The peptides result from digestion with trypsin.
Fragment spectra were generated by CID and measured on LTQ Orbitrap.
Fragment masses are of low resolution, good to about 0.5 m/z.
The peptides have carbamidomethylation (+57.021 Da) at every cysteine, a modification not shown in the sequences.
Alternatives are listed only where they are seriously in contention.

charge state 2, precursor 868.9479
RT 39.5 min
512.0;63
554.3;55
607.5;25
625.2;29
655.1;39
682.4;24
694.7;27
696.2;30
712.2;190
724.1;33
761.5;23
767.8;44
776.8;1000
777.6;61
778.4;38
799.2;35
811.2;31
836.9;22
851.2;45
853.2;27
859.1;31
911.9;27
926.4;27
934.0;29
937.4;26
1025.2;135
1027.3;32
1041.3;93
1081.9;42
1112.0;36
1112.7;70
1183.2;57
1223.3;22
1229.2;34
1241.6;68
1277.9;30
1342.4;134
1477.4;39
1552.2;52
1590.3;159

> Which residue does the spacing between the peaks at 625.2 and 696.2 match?
The spacing comes out at 71.0. That corresponds to alanine (A), residue mass 71.0.

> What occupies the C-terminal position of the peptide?
K (lysine).

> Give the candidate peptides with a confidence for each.
AIPITEADDVGTM(ox)FLK (prob. 99%)

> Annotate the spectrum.
m/z 554.3: y4
m/z 655.1: y5
m/z 712.2: y6
m/z 1041.3: y9
m/z 1342.4: y12
m/z 776.8: y14++
m/z 625.2: b6
m/z 696.2: b7
m/z 1025.2: b10
m/z 1477.4: b14
m/z 1590.3: b15
m/z 1223.3: y11-H2O

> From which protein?
Methionyl-tRNA formyltransferase (fmt, A0A2T5IRG2), residues 153 to 168.

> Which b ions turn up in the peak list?
b6, b7, b10, b14 and b15.

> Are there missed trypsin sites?
No site was missed.